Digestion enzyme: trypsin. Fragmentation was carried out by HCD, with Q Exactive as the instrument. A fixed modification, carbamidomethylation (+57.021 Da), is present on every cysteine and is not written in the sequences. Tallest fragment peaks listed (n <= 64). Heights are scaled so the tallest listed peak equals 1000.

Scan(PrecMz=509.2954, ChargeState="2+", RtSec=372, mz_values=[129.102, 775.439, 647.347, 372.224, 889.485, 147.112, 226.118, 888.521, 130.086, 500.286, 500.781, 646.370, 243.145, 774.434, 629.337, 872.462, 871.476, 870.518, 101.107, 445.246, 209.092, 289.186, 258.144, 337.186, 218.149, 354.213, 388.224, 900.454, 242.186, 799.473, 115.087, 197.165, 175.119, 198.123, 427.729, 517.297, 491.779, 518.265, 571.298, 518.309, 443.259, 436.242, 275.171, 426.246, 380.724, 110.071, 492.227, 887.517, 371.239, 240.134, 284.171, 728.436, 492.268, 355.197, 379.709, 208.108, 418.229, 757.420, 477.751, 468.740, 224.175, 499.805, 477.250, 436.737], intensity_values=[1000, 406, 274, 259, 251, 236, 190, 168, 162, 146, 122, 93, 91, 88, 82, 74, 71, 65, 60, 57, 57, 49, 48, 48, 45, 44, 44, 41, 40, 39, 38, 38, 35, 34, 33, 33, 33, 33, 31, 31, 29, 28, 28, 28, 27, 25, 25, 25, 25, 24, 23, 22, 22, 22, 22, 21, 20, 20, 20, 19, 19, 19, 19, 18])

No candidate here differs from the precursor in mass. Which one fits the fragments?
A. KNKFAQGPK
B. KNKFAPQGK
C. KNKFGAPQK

Answer: C (KNKFGAPQK). How many b and y ions does each candidate match? 13 for A, 12 for B and 16 for C.

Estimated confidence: 0.99
Matched peaks:
m/z 129.102: y1-H2O
m/z 775.439: y7
m/z 647.347: y6
m/z 372.224: y3
m/z 889.485: y8
m/z 147.112: y1
m/z 226.118: b2-NH3
m/z 130.086: y1-NH3
m/z 500.286: y5
m/z 500.781: p-NH3 2+
m/z 646.370: b6
m/z 243.145: b2
m/z 629.337: b6-NH3
m/z 872.462: y8-NH3
m/z 871.476: b8
m/z 101.107: a1
m/z 445.246: y8 2+
m/z 258.144: y2-NH3
m/z 354.213: b3-NH3
m/z 388.224: y7 2+
m/z 427.729: b8-NH3 2+
m/z 518.309: b4
m/z 443.259: y4
m/z 436.242: b8 2+
m/z 275.171: y2
m/z 371.239: b3
m/z 355.197: y3-NH3
m/z 379.709: y7-NH3 2+
m/z 436.737: y8-NH3 2+
Probably co-isolated: KLKEVEAAK (2+), giving y2 218.149, b2 242.186, y3 289.186, y4 418.229, y5 517.297, y7 774.434, y8 887.517